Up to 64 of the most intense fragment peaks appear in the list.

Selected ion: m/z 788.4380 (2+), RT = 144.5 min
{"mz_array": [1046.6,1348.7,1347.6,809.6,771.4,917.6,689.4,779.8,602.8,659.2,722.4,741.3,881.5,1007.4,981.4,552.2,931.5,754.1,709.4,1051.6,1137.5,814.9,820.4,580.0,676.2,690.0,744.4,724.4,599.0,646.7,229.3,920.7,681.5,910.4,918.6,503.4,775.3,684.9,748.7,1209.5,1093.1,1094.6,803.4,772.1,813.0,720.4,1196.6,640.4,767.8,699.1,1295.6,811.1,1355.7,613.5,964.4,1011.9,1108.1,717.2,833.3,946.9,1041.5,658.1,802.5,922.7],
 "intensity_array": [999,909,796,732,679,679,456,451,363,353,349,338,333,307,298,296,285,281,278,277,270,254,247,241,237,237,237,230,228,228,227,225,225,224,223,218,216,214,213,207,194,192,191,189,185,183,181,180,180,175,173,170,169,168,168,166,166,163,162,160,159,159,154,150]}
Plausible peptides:
* TLTDVEN[Deamidated]LHLPLPL [95%]
Molecular formula: C72H118N16O23
Calculated mass: 1574.8556 Da
Bond coverage: 8 of 13
Protein: Beta-casein (CSN2, P02666)
Position in protein: 141-154
Residues whose order the peaks leave open: T1-L2, T3-V5, P11-L12, P13-L14
Fragment assignments: [(229.3, "y2+"), (552.2, "y5+"), (659.2, "b6+"), (681.5, "y12++"), (689.4, "y6+"), (779.8, "p-H2O++"), (802.5, "y7+"), (917.6, "y8+"), (918.6, "y8+ 13C"), (1007.4, "b9-NH3+"), (1046.6, "y9+"), (1137.5, "b10+"), (1347.6, "b12+")]

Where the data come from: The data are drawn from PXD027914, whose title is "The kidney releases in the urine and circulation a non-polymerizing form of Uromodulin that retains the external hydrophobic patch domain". Sample origin: Homo sapiens. Conditions of this sample: method: Orbitrap Fusion Lumos, chymotrypsin digest, CID. The enzyme used for digestion was chymotrypsin. Fragmentation = CID. MS2 resolution: low (0.5 m/z tolerance).